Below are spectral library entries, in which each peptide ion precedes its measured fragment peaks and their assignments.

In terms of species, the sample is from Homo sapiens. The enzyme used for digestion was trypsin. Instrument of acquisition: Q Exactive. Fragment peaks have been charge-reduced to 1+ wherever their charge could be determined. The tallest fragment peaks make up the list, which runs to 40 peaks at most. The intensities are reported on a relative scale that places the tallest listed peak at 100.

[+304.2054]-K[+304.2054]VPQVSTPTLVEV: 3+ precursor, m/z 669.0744
102.056(11) [imm(E)]; 133.087(37); 136.077(9); 147.109(9); 154.123(13); 163.112(11); 166.102(12); 170.118(16); 171.150(24); 172.134(9)
173.130(12); 175.121(9); 177.113(12); 183.114(22); 201.125(9); 201.184(17); 207.082(18); 219.194(16); 229.119(50) [y2-H2O]; 292.227(9)
305.219(15); 311.141(12); 359.027(48); 624.898(9); 651.357(9); 737.507(13) [b1]; 751.965(10); 821.515(11) [b10-H2O 2+]; 836.582(50) [b2]; 1061.695(31) [b4]
1160.765(34) [b5]; 1229.782(13) [b6-H2O]; 1246.800(16); 1330.832(44) [b7-H2O]; 1335.726(24); 1348.843(62) [b7]; 1528.933(100) [b9-H2O]; 1546.939(71) [b9]; 1660.039(14) [b10]; 2004.053(11)
How sure: 99%